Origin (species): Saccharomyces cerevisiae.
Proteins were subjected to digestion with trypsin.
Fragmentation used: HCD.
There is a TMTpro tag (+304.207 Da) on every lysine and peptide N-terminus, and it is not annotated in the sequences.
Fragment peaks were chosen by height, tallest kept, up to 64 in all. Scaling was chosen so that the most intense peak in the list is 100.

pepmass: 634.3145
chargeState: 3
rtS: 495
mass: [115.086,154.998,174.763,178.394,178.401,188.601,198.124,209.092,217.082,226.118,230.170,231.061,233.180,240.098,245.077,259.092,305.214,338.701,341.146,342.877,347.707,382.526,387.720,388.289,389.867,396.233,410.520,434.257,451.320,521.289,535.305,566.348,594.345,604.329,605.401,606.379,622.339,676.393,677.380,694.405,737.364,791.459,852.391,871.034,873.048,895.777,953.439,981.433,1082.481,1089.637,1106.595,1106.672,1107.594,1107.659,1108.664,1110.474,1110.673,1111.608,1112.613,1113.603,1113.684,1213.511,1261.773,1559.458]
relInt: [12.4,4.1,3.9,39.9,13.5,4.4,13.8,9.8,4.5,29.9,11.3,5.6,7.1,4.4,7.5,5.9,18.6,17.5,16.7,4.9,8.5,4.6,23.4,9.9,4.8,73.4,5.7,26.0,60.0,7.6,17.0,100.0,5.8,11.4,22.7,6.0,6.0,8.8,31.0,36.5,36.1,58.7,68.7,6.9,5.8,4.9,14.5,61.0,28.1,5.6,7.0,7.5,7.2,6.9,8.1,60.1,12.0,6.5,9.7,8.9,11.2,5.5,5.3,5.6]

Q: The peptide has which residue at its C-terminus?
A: Lysine, written K.

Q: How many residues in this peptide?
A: Length: 11 residues.

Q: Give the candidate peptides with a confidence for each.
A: ETSDDEEPQDK
Confidence: 0.99

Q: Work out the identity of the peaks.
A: 198.124 (PQ-CO internal), 217.082 (DE-CO internal), 226.118 (PQ internal), 231.061 (DD internal), 245.077 (DE internal), 259.092 (EE internal), 305.214 (whole tag), 338.701 (y3-H2O²⁺), 341.146 (PQD internal), 347.707 (y3²⁺), 387.720 (y4-NH3²⁺), 396.233 (y4²⁺), 434.257 (b1), 451.320 (y1), 535.305 (b2), 566.348 (y2), 594.345 (a3), 604.329 (b3-H2O), 622.339 (b3), 676.393 (y3-H2O), 677.380 (y3-NH3), 694.405 (y3), 737.364 (b4), 791.459 (y4), 852.391 (b5), 953.439 (a6), 981.433 (b6), 1082.481 (a7), 1110.474 (b7)